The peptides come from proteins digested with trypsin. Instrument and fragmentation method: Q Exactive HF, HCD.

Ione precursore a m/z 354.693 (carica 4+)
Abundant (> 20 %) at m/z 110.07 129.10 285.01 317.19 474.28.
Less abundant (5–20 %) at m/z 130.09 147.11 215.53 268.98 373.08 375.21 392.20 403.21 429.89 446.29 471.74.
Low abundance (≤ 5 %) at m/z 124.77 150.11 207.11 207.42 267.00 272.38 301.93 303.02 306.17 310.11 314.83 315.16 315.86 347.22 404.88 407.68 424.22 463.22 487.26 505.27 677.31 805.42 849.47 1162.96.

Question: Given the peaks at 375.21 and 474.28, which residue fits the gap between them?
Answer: Delta = 99.07; match: valine (V) (residue mass 99.07).

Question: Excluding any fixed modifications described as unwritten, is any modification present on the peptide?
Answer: No modification to report.

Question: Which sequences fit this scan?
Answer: RFAVHGDTRATGK
Match confidence: 0.99

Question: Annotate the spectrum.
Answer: 147.11 = y_1, 317.19 = y_6 2+, 805.42 = y_8, 403.21 = y_8 2+, 471.74 = y_9 2+, 314.83 = y_9 3+, 375.21 = b_3, 474.28 = b_4, 306.17 = b_5 2+, 392.20 = b_7 2+, 404.88 = b_11 3+, 129.10 = y_1-H2O, 130.09 = y_1-NH3, 463.22 = y_9-NH3 2+, 347.22 = a_3, 446.29 = a_4, 310.11 = internal HGD, 110.07 = imm(H)

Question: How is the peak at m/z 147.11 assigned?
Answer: m/z 147.11 corresponds to y_1, i.e. the last residue (K), charge 1+.

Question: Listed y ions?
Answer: y1, y6, y8 and y9.

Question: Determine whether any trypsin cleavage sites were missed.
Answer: n = 2; after R1 and R9.